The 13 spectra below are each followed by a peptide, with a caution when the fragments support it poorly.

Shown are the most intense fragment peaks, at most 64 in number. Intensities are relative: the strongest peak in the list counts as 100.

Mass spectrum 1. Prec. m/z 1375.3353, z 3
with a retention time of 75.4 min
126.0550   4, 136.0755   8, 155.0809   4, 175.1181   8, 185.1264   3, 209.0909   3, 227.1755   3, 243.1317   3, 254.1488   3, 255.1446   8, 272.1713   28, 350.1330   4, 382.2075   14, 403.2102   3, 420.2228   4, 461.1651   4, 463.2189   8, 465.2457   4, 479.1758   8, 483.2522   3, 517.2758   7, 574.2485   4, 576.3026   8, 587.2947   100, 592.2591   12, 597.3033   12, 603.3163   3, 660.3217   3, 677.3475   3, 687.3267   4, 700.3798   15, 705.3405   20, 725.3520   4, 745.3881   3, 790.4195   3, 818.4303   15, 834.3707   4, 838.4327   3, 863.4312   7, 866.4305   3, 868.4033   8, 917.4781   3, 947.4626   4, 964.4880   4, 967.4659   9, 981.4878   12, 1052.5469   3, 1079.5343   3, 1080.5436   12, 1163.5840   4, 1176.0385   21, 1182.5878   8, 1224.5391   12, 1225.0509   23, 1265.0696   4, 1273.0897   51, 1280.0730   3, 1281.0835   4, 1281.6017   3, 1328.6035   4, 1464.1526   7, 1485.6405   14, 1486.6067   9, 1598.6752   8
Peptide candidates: {"LLEGYEIYVTP(ox)GVQPPPPQMGEIISC(cam)C(cam)GGTYLPSMPR picked at isotope +1": "probable"}
Mods: oxidation on P11, carbamidomethylation on C26 and carbamidomethylation on C27
Ion assignments: 136.0755 Imm-Y, 175.1181 y1, 227.1755 b2, 243.1317 LE internal, 255.1446 y2-NH3, 272.1713 y2, 350.1330 EGY internal, 382.2075 GVQP internal, 403.2102 y3, 420.2228 QPPP internal, 463.2189 LEGY internal, 479.1758 EGYE internal, 517.2758 PPPPQ internal, 576.3026 b5, 587.2947 y5, 677.3475 a6, 687.3267 b6-H2O, 700.3798 y6, 705.3405 b6, 818.4303 b7, 863.4312 y7, 947.4626 y8-NH3, 964.4880 y8, 981.4878 b8, 1080.5436 b9, 1163.5840 b10-H2O, 1176.0385 y21++, 1224.5391 y22++, 1225.0509 y22++ iso1, 1273.0897 y23++, 1328.6035 y24-NH3++, 1485.6405 y13

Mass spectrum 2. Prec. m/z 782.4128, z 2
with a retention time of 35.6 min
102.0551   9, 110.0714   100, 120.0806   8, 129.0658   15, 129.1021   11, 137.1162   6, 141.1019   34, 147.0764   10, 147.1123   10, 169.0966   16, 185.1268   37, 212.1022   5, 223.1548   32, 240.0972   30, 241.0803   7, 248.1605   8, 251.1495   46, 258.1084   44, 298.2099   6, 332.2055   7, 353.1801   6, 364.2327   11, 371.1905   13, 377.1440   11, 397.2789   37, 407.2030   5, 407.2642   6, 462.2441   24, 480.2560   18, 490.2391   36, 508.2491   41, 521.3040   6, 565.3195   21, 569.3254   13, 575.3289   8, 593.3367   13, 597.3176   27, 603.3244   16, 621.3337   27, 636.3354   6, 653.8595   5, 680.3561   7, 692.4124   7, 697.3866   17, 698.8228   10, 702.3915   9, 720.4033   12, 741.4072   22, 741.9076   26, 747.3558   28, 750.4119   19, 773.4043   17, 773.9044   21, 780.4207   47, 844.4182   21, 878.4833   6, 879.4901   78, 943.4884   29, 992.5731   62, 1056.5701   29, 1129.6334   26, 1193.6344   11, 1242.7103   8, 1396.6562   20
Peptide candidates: {"EQLHLVM(ox)QGDVIR(+10)": "secure"}
Mods: oxidation on M7 and a heavy SILAC label on R13
Ion assignments: 102.0551 a1, 110.0714 Imm-H, 185.1268 y1, 223.1548 LH-CO internal, 240.0972 b2-H2O, 241.0803 b2-NH3, 251.1495 LH internal, 258.1084 b2, 298.2099 y2, 353.1801 b3-H2O, 364.2327 LHL internal, 371.1905 b3, 397.2789 y3, 480.2560 a4, 490.2391 b4-H2O, 508.2491 b4, 565.3195 y10-CH4SO++, 569.3254 y5, 593.3367 a5, 597.3176 y10++, 603.3244 b5-H2O, 621.3337 b5, 653.8595 y11++, 680.3561 y6-NH3, 697.3866 y6, 702.3915 b6-H2O, 720.4033 b6, 750.4119 parent-CH4SO++, 773.4043 parent-H2O++, 773.9044 parent-NH3++, 780.4207 y7-CH4SO, 844.4182 y7, 879.4901 y8-CH4SO, 943.4884 y8, 992.5731 y9-CH4SO, 1056.5701 y9, 1129.6334 y10-CH4SO, 1193.6344 y10, 1242.7103 y11-CH4SO

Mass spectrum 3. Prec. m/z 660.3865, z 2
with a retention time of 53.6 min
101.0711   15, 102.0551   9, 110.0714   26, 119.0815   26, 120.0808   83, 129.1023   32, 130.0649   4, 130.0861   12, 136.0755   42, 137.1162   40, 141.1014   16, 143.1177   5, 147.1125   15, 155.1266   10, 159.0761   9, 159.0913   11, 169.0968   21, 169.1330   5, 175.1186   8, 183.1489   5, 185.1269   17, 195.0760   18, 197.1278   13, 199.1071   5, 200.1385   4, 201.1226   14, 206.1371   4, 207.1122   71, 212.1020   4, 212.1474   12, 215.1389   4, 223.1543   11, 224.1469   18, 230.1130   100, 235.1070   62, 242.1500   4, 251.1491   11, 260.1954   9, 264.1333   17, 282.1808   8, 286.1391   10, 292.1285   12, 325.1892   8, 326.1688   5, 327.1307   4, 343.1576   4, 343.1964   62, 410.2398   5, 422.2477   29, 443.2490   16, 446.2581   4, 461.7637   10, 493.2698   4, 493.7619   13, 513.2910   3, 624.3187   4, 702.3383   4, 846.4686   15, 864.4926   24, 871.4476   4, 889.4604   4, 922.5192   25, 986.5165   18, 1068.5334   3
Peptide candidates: {"TQLLPTSK(+8)PVDL": "uncertain"}
Ion assignments: 101.0711 Imm-Q, 212.1020 b2-H2O, 230.1130 b2, 286.1391 PTS internal, 325.1892 b3-H2O, 326.1688 b3-NH3, 343.1964 b3, 422.2477 PTSK(+8) internal, 443.2490 y4, 846.4686 y8-H2O, 864.4926 y8

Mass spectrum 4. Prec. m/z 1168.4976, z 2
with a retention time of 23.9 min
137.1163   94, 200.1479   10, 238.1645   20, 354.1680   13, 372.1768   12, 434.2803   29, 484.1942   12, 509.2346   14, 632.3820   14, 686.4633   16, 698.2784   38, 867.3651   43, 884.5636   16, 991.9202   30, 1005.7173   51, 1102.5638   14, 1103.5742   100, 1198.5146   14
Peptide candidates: {"C(cam)GK(+8)PPC(cam)EVDSPSFPC(cam)THC(cam)GK(+8)": "probable"}
Mods: carbamidomethylation on C1, a heavy SILAC label on K3, carbamidomethylation on C6, carbamidomethylation on C15, carbamidomethylation on C18 and a heavy SILAC label on K20
Ion assignments: 137.1163 y1-H2O, 354.1680 b3, 372.1768 y3, 509.2346 y4, 698.2784 PPC(cam)EVD internal, 867.3651 y7, 991.9202 y17++, 1198.5146 y10

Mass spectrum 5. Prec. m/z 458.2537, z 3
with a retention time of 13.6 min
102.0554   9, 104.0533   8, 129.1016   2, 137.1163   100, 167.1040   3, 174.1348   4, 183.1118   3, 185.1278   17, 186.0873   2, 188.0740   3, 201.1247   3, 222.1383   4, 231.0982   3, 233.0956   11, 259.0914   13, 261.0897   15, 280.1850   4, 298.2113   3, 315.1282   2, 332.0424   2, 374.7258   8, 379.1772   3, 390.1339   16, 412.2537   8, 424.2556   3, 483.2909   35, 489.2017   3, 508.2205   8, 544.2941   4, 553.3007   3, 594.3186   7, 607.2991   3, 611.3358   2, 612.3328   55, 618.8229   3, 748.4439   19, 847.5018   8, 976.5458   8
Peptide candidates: {"K(+8)MEEVK(+8)EANIR(+10)": "secure"}
Mods: a heavy SILAC label on K1, a heavy SILAC label on K6 and a heavy SILAC label on R11
Ion assignments: 102.0554 Imm-E, 104.0533 Imm-M, 185.1278 y1, 186.0873 AN internal, 231.0982 EE-CO internal, 233.0956 ME-CO internal, 259.0914 EE internal, 261.0897 ME internal, 298.2113 y2, 315.1282 EAN internal, 374.7258 y6++, 390.1339 MEE internal, 412.2537 y3, 424.2556 y7++, 483.2909 y4, 489.2017 MEEV internal, 544.2941 y9-H2O++, 553.3007 y9++, 594.3186 y5-H2O, 607.2991 b5-H2O, 612.3328 y5, 618.8229 y10++, 748.4439 y6, 847.5018 y7, 976.5458 y8

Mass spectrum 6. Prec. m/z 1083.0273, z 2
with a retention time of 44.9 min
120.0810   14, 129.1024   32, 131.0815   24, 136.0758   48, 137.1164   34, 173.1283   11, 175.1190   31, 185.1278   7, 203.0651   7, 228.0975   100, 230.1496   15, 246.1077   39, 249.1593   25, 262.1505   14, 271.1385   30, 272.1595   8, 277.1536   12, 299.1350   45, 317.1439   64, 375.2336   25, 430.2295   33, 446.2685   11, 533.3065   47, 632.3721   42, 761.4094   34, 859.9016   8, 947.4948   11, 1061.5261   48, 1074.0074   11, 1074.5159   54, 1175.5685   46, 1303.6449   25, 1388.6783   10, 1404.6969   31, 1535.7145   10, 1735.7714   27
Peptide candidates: {"(cam)-TSALSDETKNNWEVSALSR": "favoured"}
Ion assignments: 131.0815 a1, 175.1190 y1, 185.1278 AL internal, 203.0651 SD internal, 228.0975 b2-H2O, 230.1496 TK internal, 246.1077 b2, 262.1505 y2, 272.1595 SAL internal, 299.1350 b3-H2O, 317.1439 b3, 375.2336 y3, 430.2295 b4, 446.2685 y4, 533.3065 y5, 632.3721 y6, 761.4094 y7, 859.9016 y15-NH3++, 947.4948 y8, 1061.5261 y9, 1074.0074 parent-H2O++, 1074.5159 parent-NH3++, 1175.5685 y10, 1404.6969 y12

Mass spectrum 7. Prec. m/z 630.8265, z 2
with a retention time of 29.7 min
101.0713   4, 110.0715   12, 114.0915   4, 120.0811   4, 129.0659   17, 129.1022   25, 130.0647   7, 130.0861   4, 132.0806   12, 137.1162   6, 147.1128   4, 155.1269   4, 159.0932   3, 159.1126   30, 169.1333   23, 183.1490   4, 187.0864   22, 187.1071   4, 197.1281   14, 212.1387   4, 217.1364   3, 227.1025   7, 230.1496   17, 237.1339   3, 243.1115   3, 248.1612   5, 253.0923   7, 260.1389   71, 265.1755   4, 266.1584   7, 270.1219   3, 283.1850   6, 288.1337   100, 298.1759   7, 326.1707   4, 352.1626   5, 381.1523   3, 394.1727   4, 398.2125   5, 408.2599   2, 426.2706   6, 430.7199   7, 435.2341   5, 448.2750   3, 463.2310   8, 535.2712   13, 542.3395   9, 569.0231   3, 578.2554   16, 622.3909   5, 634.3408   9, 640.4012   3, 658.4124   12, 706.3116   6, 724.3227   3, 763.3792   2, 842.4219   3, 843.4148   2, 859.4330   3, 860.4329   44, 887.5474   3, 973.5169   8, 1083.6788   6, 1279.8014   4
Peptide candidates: {"TWIPEVHDQK(+8)": "secure"}
Mods: a heavy SILAC label on K10
Ion assignments: 101.0713 Imm-Q, 110.0715 Imm-H, 137.1162 y1-H2O, 155.1269 y1, 159.0932 Imm-W, 227.1025 PE internal, 237.1339 VH internal, 253.0923 HD internal, 260.1389 a2, 265.1755 y2-H2O, 266.1584 y2-NH3, 270.1219 b2-H2O, 283.1850 y2, 288.1337 b2, 326.1707 PEV internal, 352.1626 VHD internal, 381.1523 HDQ internal, 398.2125 y3, 430.7199 y7++, 463.2310 PEVH internal, 535.2712 y4, 578.2554 PEVHD internal, 634.3408 y5, 706.3116 PEVHDQ internal, 763.3792 y6, 842.4219 y7-H2O, 843.4148 y7-NH3, 860.4329 y7, 973.5169 y8

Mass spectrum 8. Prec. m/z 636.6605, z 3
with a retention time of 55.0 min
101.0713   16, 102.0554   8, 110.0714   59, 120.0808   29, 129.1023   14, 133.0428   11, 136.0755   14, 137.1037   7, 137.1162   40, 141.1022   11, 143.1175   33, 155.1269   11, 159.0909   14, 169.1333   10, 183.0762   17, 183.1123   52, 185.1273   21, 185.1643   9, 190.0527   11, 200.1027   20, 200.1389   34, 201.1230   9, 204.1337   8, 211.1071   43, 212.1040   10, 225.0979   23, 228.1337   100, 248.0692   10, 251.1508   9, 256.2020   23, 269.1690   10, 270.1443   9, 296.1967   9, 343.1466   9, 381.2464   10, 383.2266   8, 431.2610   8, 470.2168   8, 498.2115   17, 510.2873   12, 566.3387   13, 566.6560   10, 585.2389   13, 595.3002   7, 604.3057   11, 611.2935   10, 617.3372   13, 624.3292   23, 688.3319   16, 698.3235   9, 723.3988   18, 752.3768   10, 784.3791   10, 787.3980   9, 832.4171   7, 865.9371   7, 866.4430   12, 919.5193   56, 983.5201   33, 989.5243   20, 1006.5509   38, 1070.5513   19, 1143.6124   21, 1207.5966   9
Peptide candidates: {"LNLSC(cam)IHSPVVNELM(ox)R(+10)": "secure"}
Mods: carbamidomethylation on C5, oxidation on M15 and a heavy SILAC label on R16
Ion assignments: 102.0554 Imm-E, 110.0714 Imm-H, 133.0428 Imm-C(cam), 185.1273 y1, 200.1389 a2, 211.1071 b2-NH3, 228.1337 b2, 296.1967 PVV internal, 381.2464 y3-CH4SO, 383.2266 SPVV internal, 498.2115 SC(cam)IH internal, 510.2873 y4-CH4SO, 595.3002 y10-H2O++, 604.3057 y10++, 624.3292 y5-CH4SO, 688.3319 y5, 723.3988 y6-CH4SO, 784.3791 y13++, 787.3980 y6, 832.4171 y14-NH3++, 919.5193 y8-CH4SO, 983.5201 y8, 1006.5509 y9-CH4SO, 1070.5513 y9, 1143.6124 y10-CH4SO, 1207.5966 y10

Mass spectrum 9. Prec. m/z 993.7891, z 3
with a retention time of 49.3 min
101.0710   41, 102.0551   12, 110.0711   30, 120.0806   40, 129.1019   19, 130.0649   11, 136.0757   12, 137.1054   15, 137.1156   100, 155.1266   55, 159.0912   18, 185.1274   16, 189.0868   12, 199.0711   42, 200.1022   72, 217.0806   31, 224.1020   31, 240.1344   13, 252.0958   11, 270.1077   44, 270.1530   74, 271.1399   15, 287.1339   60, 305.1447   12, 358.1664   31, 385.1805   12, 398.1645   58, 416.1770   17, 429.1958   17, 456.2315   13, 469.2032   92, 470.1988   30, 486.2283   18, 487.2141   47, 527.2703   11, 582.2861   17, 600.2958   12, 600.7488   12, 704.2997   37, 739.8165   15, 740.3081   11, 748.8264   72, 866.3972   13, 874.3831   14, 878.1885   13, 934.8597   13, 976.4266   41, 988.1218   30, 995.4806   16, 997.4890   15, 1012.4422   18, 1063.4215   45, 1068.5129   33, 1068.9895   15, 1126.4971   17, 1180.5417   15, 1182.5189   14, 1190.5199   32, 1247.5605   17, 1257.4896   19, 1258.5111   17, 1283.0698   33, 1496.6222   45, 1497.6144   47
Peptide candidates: {"ESAQAIEDLAGFK(+8)DPAAGHTEESMTDDK(+8)": "secure"}
Mods: a heavy SILAC label on K13 and a heavy SILAC label on K28
Ion assignments: 101.0710 Imm-Q, 102.0551 a1, 110.0711 Imm-H, 120.0806 Imm-F, 137.1156 y1-H2O, 155.1266 y1, 185.1274 AI internal, 189.0868 a2, 199.0711 b2-H2O, 200.1022 AQ internal, 217.0806 b2, 240.1344 PAA internal, 270.1077 b3-H2O, 270.1530 y2, 271.1399 AQA internal, 287.1339 SAQ internal, 385.1805 y3, 398.1645 b4-H2O, 416.1770 b4, 429.1958 AIED internal, 456.2315 GFK(+8)D internal, 469.2032 b5-H2O, 486.2283 y4, 487.2141 b5, 582.2861 b6-H2O, 600.2958 b6, 600.7488 y10++, 704.2997 y6, 739.8165 y14-H2O++, 740.3081 y14-NH3++, 748.8264 y14++, 874.3831 y16++, 976.4266 y18++, 988.1218 parent-NH3+++, 1063.4215 y9, 1190.5199 y22++, 1247.5605 b24++, 1257.4896 y11, 1496.6222 y14, 1497.6144 y14 iso1

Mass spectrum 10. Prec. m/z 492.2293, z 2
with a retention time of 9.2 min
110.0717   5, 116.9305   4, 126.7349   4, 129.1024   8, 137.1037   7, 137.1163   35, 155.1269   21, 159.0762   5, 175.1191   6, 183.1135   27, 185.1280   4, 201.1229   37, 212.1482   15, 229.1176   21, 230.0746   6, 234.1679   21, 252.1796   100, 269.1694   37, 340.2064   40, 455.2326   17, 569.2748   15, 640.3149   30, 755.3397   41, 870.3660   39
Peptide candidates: {"LDDANDAGGK(+8)": "secure"}
Mods: a heavy SILAC label on K10
Ion assignments: 137.1163 y1-H2O, 155.1269 y1, 201.1229 a2, 212.1482 y2, 229.1176 b2, 230.0746 ND internal, 269.1694 y3, 340.2064 y4, 455.2326 y5, 569.2748 y6, 640.3149 y7, 755.3397 y8, 870.3660 y9

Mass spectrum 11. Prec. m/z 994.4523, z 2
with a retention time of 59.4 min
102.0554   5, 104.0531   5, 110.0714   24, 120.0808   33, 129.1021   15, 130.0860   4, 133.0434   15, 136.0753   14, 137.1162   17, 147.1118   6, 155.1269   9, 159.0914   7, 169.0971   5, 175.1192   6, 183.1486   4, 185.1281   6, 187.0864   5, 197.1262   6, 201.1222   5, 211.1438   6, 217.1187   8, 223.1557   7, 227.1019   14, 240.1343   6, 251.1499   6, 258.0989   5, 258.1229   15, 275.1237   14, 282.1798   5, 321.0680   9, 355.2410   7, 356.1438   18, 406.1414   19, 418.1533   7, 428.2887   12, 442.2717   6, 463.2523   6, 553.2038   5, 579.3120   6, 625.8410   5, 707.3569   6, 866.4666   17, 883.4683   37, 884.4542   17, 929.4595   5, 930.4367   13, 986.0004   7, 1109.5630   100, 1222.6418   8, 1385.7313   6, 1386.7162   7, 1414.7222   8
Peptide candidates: {"AWC(cam)C(cam)STLPEPAIC(cam)GISR(+10)": "probable"}
Mods: carbamidomethylation on C3, carbamidomethylation on C4, carbamidomethylation on C13 and a heavy SILAC label on R17
Ion assignments: 102.0554 Imm-E, 133.0434 Imm-C(cam), 159.0914 Imm-W, 185.1281 y1, 258.1229 b2, 282.1798 PAI internal, 418.1533 b3, 883.4683 y8, 1109.5630 y10, 1222.6418 y11

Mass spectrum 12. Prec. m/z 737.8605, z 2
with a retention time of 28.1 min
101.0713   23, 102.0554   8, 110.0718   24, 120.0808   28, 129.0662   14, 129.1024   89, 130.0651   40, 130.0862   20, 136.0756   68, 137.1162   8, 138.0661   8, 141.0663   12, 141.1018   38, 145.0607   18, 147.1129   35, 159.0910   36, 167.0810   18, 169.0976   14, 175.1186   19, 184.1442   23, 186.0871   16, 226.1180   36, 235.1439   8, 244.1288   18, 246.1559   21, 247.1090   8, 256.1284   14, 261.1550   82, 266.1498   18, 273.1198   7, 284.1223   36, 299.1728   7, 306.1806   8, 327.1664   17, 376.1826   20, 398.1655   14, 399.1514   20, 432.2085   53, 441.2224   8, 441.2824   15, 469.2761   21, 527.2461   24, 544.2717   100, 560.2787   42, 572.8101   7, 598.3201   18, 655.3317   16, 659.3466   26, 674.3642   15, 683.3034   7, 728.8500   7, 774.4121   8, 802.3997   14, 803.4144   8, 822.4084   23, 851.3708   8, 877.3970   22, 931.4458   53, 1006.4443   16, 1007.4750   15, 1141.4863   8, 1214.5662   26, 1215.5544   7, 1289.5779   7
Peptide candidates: {"KNTATQETGPE(cam)NK": "uncertain"}
Ion assignments: 101.0713 Imm-Q, 102.0554 Imm-E, 129.1024 y1-H2O, 130.0862 y1-NH3, 147.1129 y1, 226.1180 b2-NH3, 244.1288 y2-NH3, 256.1284 TGP internal, 261.1550 y2, 327.1664 b3-NH3, 398.1655 PE(cam)N internal, 527.2461 y4-NH3, 544.2717 y4, 728.8500 parent-H2O++, 931.4458 b9, 1214.5662 b11, 1215.5544 y11-NH3

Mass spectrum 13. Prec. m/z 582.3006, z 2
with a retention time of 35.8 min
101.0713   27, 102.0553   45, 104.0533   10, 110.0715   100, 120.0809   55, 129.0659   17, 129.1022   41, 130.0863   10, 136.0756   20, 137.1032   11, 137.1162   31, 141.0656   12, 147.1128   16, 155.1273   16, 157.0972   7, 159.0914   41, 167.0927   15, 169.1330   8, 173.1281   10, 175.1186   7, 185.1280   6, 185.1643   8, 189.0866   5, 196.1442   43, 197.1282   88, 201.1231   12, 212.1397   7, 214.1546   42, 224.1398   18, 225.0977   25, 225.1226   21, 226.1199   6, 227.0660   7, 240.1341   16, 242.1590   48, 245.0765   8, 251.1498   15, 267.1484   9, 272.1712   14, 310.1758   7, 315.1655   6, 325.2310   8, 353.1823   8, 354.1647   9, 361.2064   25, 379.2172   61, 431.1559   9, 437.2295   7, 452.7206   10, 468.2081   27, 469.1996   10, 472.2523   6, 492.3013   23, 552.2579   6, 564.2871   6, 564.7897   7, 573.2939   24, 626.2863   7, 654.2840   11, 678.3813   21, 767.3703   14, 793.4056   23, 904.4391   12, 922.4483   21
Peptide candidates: {"QLEDWLHSK(+8)": "secure"}
Mods: a heavy SILAC label on K9
Ion assignments: 101.0713 a1, 102.0553 Imm-E, 110.0715 Imm-H, 137.1162 y1-H2O, 155.1273 y1, 159.0914 Imm-W, 214.1546 a2, 224.1398 b2-H2O, 225.0977 HS internal, 225.1226 b2-NH3, 227.0660 ED-H2O internal, 242.1590 y2, 245.0765 ED internal, 251.1498 LH internal, 353.1823 b3-H2O, 354.1647 b3-NH3, 361.2064 y3-H2O, 379.2172 y3, 431.1559 EDW internal, 437.2295 WLH internal, 452.7206 b7-H2O++, 468.2081 b4-H2O, 492.3013 y4, 552.2579 DWLH internal, 573.2939 parent-H2O++, 654.2840 b5-H2O, 678.3813 y5, 767.3703 b6-H2O, 793.4056 y6, 904.4391 b7-H2O, 922.4483 b7

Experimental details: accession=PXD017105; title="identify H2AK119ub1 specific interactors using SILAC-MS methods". Organism of origin: Homo sapiens. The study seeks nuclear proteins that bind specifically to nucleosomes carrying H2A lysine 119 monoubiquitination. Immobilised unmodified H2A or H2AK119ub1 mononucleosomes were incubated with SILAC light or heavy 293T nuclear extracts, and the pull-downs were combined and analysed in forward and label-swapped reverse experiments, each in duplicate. Conditions of this sample: strain: HEK293T; material: nuclear extract pull-down; extract: mononucleosome pull-down, in-gel digest; bait: H2AK119ub1 mononucleosome and unmodified H2A mononucleosome mixed. For digestion, trypsin was used. Tandem mass spectra were obtained on Q Exactive by means of HCD fragmentation.